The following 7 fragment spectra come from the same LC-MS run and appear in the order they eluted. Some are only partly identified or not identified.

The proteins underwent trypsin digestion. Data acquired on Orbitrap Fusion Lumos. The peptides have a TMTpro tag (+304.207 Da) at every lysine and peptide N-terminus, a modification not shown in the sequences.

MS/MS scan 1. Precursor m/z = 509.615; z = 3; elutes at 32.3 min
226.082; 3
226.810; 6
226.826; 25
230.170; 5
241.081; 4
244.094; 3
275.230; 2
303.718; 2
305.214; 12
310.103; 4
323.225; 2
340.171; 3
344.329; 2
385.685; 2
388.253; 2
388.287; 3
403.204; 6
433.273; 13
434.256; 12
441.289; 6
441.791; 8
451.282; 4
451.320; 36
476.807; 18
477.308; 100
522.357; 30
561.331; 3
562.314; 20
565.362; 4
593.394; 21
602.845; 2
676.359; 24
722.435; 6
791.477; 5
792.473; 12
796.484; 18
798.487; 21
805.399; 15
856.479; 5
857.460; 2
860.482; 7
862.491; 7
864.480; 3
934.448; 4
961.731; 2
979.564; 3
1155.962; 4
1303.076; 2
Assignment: QQ(deam)NEEAAK
Chance of being right: 40%
Could also be: Q(deam)QNEEAAK (confidence 35%); QQN(deam)EEAAK (confidence 25%)
The peaks do not settle the modification site.
Annotation under the best match:
226.082; 3 <none>
226.810; 6 <none>
226.826; 25 <none>
230.170; 5 <none>
241.081; 4 <none>
244.094; 3 <none>
275.230; 2 <none>
303.718; 2 <none>
305.214; 12 <intact tag>
310.103; 4 <none>
323.225; 2 <none>
340.171; 3 <none>
344.329; 2 <none>
385.685; 2 <none>
388.253; 2 <none>
388.287; 3 <none>
403.204; 6 <none>
433.273; 13 <b(1)>
434.256; 12 <none>
441.289; 6 <none>
441.791; 8 <none>
451.282; 4 <none>
451.320; 36 <y(1)>
476.807; 18 <none>
477.308; 100 <none>
522.357; 30 <y(2)>
561.331; 3 <none>
562.314; 20 <b(2)>
565.362; 4 <none>
593.394; 21 <y(3)>
602.845; 2 <none>
676.359; 24 <b(3)>
722.435; 6 <y(4)>
791.477; 5 <none>
792.473; 12 <none>
796.484; 18 <none>
798.487; 21 <none>
805.399; 15 <b(4)>
856.479; 5 <none>
857.460; 2 <none>
860.482; 7 <none>
862.491; 7 <none>
864.480; 3 <none>
934.448; 4 <b(5)>
961.731; 2 <none>
979.564; 3 <none>
1155.962; 4 <none>
1303.076; 2 <none>

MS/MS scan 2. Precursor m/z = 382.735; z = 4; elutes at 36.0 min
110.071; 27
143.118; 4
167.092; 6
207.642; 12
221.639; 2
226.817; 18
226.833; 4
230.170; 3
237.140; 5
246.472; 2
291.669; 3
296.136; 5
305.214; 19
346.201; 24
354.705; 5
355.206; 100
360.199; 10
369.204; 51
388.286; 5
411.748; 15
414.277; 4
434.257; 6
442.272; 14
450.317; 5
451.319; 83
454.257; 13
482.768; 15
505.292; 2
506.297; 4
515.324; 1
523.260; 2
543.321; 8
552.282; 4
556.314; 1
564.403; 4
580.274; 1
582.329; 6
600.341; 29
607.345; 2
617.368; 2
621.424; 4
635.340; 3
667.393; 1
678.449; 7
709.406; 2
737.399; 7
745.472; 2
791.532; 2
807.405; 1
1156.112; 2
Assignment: HTGHIGGIK
Chance of being right: 99%
Explained intensity: 57%
Annotation:
110.071; 27 <Imm-H>
143.118; 4 <none>
167.092; 6 <none>
207.642; 12 <none>
221.639; 2 <b(1)^2+>
226.817; 18 <none>
226.833; 4 <none>
230.170; 3 <none>
237.140; 5 <none>
246.472; 2 <b(4)^3+>
291.669; 3 <b(3)-H2O^2+>
296.136; 5 <internal TGH>
305.214; 19 <intact tag>
346.201; 24 <none>
354.705; 5 <none>
355.206; 100 <none>
360.199; 10 <b(4)-H2O^2+>
369.204; 51 <b(4)^2+>
388.286; 5 <none>
411.748; 15 <none>
414.277; 4 <a(1)>
434.257; 6 <none>
442.272; 14 <b(1)>
450.317; 5 <none>
451.319; 83 <y(1)>
454.257; 13 <b(6)^2+>
482.768; 15 <b(7)^2+>
505.292; 2 <none>
506.297; 4 <none>
515.324; 1 <a(2)>
523.260; 2 <none>
543.321; 8 <b(2)>
552.282; 4 <none>
556.314; 1 <none>
564.403; 4 <y(2)>
580.274; 1 <none>
582.329; 6 <b(3)-H2O>
600.341; 29 <b(3)>
607.345; 2 <none>
617.368; 2 <none>
621.424; 4 <y(3)>
635.340; 3 <none>
667.393; 1 <none>
678.449; 7 <y(4)>
709.406; 2 <a(4)>
737.399; 7 <b(4)>
745.472; 2 <none>
791.532; 2 <y(5)>
807.405; 1 <none>
1156.112; 2 <none>

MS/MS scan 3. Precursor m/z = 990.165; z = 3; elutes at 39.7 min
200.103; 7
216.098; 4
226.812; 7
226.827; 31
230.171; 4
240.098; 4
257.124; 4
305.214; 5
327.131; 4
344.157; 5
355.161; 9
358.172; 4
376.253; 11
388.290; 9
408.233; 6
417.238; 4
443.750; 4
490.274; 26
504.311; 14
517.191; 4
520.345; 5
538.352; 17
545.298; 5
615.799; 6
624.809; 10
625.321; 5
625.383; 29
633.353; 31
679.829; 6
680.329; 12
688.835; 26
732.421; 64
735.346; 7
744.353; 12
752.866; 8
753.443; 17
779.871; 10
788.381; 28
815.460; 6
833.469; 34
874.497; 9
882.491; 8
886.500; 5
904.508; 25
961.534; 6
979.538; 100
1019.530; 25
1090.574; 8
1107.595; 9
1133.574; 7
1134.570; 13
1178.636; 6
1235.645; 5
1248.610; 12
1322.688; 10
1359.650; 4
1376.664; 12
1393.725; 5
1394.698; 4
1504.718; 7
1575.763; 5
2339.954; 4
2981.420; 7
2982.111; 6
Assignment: AQEVTADN(deam)NQQAASGAQPEQSKS
Chance of being right: 55%
Could also be: AQEVTADNN(deam)QQAASGAQPEQSKS (confidence 40%)
The peaks do not settle the modification site.
Annotation under the best match:
200.103; 7 <internal QA>
216.098; 4 <internal QS>
226.812; 7 <none>
226.827; 31 <none>
230.171; 4 <none>
240.098; 4 <none>
257.124; 4 <internal QQ>
305.214; 5 <intact tag>
327.131; 4 <none>
344.157; 5 <internal SGAQ>
355.161; 9 <internal QPE>
358.172; 4 <internal QAAS>
376.253; 11 <b(1)>
388.290; 9 <none>
408.233; 6 <none>
417.238; 4 <none>
443.750; 4 <none>
490.274; 26 <y(6)^2+>
504.311; 14 <b(2)>
517.191; 4 <none>
520.345; 5 <y(2)-H2O>
538.352; 17 <y(2)>
545.298; 5 <y(7)-H2O^2+>
615.799; 6 <none>
624.809; 10 <none>
625.321; 5 <none>
625.383; 29 <y(3)>
633.353; 31 <b(3)>
679.829; 6 <none>
680.329; 12 <none>
688.835; 26 <none>
732.421; 64 <b(4)>
735.346; 7 <none>
744.353; 12 <none>
752.866; 8 <none>
753.443; 17 <y(4)>
779.871; 10 <none>
788.381; 28 <none>
815.460; 6 <b(5)-H2O>
833.469; 34 <b(5)>
874.497; 9 <internal PEQSK>
882.491; 8 <y(5)>
886.500; 5 <b(6)-H2O>
904.508; 25 <b(6)>
961.534; 6 <y(6)-H2O>
979.538; 100 <y(6)>
1019.530; 25 <b(7)>
1090.574; 8 <y(7)-NH3>
1107.595; 9 <y(7)>
1133.574; 7 <none>
1134.570; 13 <b(8)>
1178.636; 6 <y(8)>
1235.645; 5 <y(9)>
1248.610; 12 <b(9)>
1322.688; 10 <y(10)>
1359.650; 4 <b(10)-NH3>
1376.664; 12 <b(10)>
1393.725; 5 <y(11)>
1394.698; 4 <none>
1504.718; 7 <b(11)>
1575.763; 5 <b(12)>
2339.954; 4 <none>
2981.420; 7 <none>
2982.111; 6 <none>

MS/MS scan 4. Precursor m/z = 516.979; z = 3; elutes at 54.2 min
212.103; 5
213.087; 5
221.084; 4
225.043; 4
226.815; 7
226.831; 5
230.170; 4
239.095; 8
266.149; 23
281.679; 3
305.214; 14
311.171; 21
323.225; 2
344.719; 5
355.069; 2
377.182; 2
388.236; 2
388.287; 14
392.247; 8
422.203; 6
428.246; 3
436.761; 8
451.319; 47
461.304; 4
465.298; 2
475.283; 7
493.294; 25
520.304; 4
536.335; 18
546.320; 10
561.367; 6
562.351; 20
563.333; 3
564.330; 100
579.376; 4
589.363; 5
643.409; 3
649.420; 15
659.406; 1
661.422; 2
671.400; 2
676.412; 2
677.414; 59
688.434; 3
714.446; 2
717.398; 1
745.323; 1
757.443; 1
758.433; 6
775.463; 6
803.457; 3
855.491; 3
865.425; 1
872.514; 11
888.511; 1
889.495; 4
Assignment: STALPNVQ(-nh3)K
Chance of being right: 35%
Could also be: STALPN(-nh3)VQK (confidence 20%); none of these (confidence 45%)
The peaks do not settle the modification site.
Annotation under the best match:
212.103; 5 <internal PN>
213.087; 5 <none>
221.084; 4 <none>
225.043; 4 <none>
226.815; 7 <none>
226.831; 5 <none>
230.170; 4 <none>
239.095; 8 <none>
266.149; 23 <none>
281.679; 3 <y(2)^2+>
305.214; 14 <intact tag>
311.171; 21 <internal PNV>
323.225; 2 <none>
344.719; 5 <none>
355.069; 2 <none>
377.182; 2 <none>
388.236; 2 <y(4)^2+>
388.287; 14 <none>
392.247; 8 <b(1)>
422.203; 6 <internal PNVQ(-nh3)>
428.246; 3 <y(5)-NH3^2+>
436.761; 8 <y(5)^2+>
451.319; 47 <y(1)>
461.304; 4 <none>
465.298; 2 <a(2)>
475.283; 7 <b(2)-H2O>
493.294; 25 <b(2)>
520.304; 4 <y(7)-NH3^2+>
536.335; 18 <a(3)>
546.320; 10 <b(3)-H2O>
561.367; 6 <none>
562.351; 20 <y(2)>
563.333; 3 <none>
564.330; 100 <b(3)>
579.376; 4 <none>
589.363; 5 <none>
643.409; 3 <y(3)-H2O>
649.420; 15 <a(4)>
659.406; 1 <b(4)-H2O>
661.422; 2 <y(3)>
671.400; 2 <none>
676.412; 2 <none>
677.414; 59 <b(4)>
688.434; 3 <none>
714.446; 2 <none>
717.398; 1 <none>
745.323; 1 <none>
757.443; 1 <none>
758.433; 6 <y(4)-NH3>
775.463; 6 <y(4)>
803.457; 3 <none>
855.491; 3 <y(5)-NH3>
865.425; 1 <none>
872.514; 11 <y(5)>
888.511; 1 <b(6)>
889.495; 4 <none>

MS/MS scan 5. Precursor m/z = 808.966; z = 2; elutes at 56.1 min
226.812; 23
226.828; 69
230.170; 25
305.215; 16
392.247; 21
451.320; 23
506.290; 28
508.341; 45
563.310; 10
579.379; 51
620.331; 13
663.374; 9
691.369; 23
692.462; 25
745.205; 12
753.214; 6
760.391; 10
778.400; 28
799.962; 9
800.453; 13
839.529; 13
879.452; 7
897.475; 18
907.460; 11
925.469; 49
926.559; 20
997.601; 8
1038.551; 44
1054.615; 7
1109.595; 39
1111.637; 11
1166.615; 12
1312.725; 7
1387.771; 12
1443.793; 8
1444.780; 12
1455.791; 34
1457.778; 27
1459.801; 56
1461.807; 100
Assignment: SNGGASFIAGK
Chance of being right: 99%
Explained intensity: 58%
Annotation:
226.812; 23 <none>
226.828; 69 <none>
230.170; 25 <none>
305.215; 16 <intact tag>
392.247; 21 <b(1)>
451.320; 23 <y(1)>
506.290; 28 <b(2)>
508.341; 45 <y(2)>
563.310; 10 <b(3)>
579.379; 51 <y(3)>
620.331; 13 <b(4)>
663.374; 9 <a(5)>
691.369; 23 <b(5)>
692.462; 25 <y(4)>
745.205; 12 <none>
753.214; 6 <none>
760.391; 10 <b(6)-H2O>
778.400; 28 <b(6)>
799.962; 9 <parent-H2O^2+>
800.453; 13 <parent-NH3^2+>
839.529; 13 <y(5)>
879.452; 7 <none>
897.475; 18 <a(7)>
907.460; 11 <b(7)-H2O>
925.469; 49 <b(7)>
926.559; 20 <y(6)>
997.601; 8 <y(7)>
1038.551; 44 <b(8)>
1054.615; 7 <y(8)>
1109.595; 39 <b(9)>
1111.637; 11 <y(9)>
1166.615; 12 <b(10)>
1312.725; 7 <none>
1387.771; 12 <none>
1443.793; 8 <none>
1444.780; 12 <none>
1455.791; 34 <none>
1457.778; 27 <none>
1459.801; 56 <none>
1461.807; 100 <none>

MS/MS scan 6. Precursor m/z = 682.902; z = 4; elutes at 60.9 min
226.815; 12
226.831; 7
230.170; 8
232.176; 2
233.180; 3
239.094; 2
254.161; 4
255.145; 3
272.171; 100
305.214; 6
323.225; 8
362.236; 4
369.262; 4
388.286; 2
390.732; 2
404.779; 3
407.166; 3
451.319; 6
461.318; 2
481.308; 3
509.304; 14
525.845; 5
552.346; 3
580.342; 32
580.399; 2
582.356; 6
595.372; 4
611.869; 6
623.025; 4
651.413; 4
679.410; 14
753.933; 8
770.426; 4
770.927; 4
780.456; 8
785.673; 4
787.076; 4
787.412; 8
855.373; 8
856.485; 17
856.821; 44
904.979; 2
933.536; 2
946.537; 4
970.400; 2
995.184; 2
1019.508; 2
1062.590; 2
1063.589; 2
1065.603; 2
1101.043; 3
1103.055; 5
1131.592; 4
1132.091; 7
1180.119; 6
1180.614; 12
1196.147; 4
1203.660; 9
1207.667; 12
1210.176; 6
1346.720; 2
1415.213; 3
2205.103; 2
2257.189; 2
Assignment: KALEGDTSEIGRPAIMK
Chance of being right: 90%
Explained intensity: 12% | Protein's organism: Bdellovibrio bacteriovorus
Annotation:
226.815; 12 <none>
226.831; 7 <none>
230.170; 8 <none>
232.176; 2 <none>
233.180; 3 <none>
239.094; 2 <none>
254.161; 4 <none>
255.145; 3 <none>
272.171; 100 <none>
305.214; 6 <intact tag>
323.225; 8 <none>
362.236; 4 <none>
369.262; 4 <b(1)^2+>
388.286; 2 <none>
390.732; 2 <none>
404.779; 3 <b(2)^2+>
407.166; 3 <none>
451.319; 6 <y(1)>
461.318; 2 <b(3)^2+>
481.308; 3 <none>
509.304; 14 <none>
525.845; 5 <b(4)^2+>
552.346; 3 <none>
580.342; 32 <none>
580.399; 2 <none>
582.356; 6 <y(2)>
595.372; 4 <y(8)^2+>
611.869; 6 <b(6)^2+>
623.025; 4 <none>
651.413; 4 <none>
679.410; 14 <none>
753.933; 8 <y(11)^2+>
770.426; 4 <b(9)^2+>
770.927; 4 <b(9)^2+ isotope>
780.456; 8 <none>
785.673; 4 <none>
787.076; 4 <none>
787.412; 8 <none>
855.373; 8 <none>
856.485; 17 <none>
856.821; 44 <none>
904.979; 2 <none>
933.536; 2 <b(12)^2+>
946.537; 4 <none>
970.400; 2 <none>
995.184; 2 <none>
1019.508; 2 <none>
1062.590; 2 <none>
1063.589; 2 <none>
1065.603; 2 <b(15)-NH3^2+>
1101.043; 3 <none>
1103.055; 5 <none>
1131.592; 4 <none>
1132.091; 7 <none>
1180.119; 6 <none>
1180.614; 12 <none>
1196.147; 4 <none>
1203.660; 9 <none>
1207.667; 12 <none>
1210.176; 6 <none>
1346.720; 2 <none>
1415.213; 3 <none>
2205.103; 2 <none>
2257.189; 2 <none>

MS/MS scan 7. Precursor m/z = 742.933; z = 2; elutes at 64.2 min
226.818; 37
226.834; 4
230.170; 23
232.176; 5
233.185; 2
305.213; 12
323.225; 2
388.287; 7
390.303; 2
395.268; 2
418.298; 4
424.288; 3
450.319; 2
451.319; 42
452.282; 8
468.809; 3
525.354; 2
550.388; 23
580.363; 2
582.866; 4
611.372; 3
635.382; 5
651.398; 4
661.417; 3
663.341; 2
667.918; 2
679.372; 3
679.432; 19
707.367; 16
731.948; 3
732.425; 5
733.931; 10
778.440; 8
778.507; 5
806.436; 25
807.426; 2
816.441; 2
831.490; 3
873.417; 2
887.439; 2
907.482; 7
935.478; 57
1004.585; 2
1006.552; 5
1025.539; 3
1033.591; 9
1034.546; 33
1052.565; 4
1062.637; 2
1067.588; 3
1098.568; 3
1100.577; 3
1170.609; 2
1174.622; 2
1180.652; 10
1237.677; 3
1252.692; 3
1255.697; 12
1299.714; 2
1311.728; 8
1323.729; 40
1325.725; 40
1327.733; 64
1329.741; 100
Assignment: FD(-h2o)GTVEVK
Chance of being right: 50%
Could also be: FDGT(-h2o)VEVK (confidence 35%)
The peaks do not settle the modification site.
Annotation under the best match:
226.818; 37 <none>
226.834; 4 <none>
230.170; 23 <none>
232.176; 5 <none>
233.185; 2 <none>
305.213; 12 <intact tag>
323.225; 2 <none>
388.287; 7 <none>
390.303; 2 <none>
395.268; 2 <none>
418.298; 4 <none>
424.288; 3 <a(1)>
450.319; 2 <none>
451.319; 42 <y(1)>
452.282; 8 <b(1)>
468.809; 3 <none>
525.354; 2 <none>
550.388; 23 <y(2)>
580.363; 2 <none>
582.866; 4 <none>
611.372; 3 <none>
635.382; 5 <none>
651.398; 4 <none>
661.417; 3 <y(3)-H2O>
663.341; 2 <none>
667.918; 2 <none>
679.372; 3 <a(4)>
679.432; 19 <y(3)>
707.367; 16 <b(4)>
731.948; 3 <none>
732.425; 5 <none>
733.931; 10 <parent-H2O^2+>
778.440; 8 <a(5)>
778.507; 5 <none>
806.436; 25 <b(5)>
807.426; 2 <none>
816.441; 2 <none>
831.490; 3 <none>
873.417; 2 <none>
887.439; 2 <none>
907.482; 7 <a(6)>
935.478; 57 <b(6)>
1004.585; 2 <none>
1006.552; 5 <a(7)>
1025.539; 3 <none>
1033.591; 9 <y(7)>
1034.546; 33 <b(7)>
1052.565; 4 <none>
1062.637; 2 <none>
1067.588; 3 <none>
1098.568; 3 <none>
1100.577; 3 <none>
1170.609; 2 <none>
1174.622; 2 <none>
1180.652; 10 <none>
1237.677; 3 <none>
1252.692; 3 <none>
1255.697; 12 <none>
1299.714; 2 <none>
1311.728; 8 <none>
1323.729; 40 <none>
1325.725; 40 <none>
1327.733; 64 <none>
1329.741; 100 <none>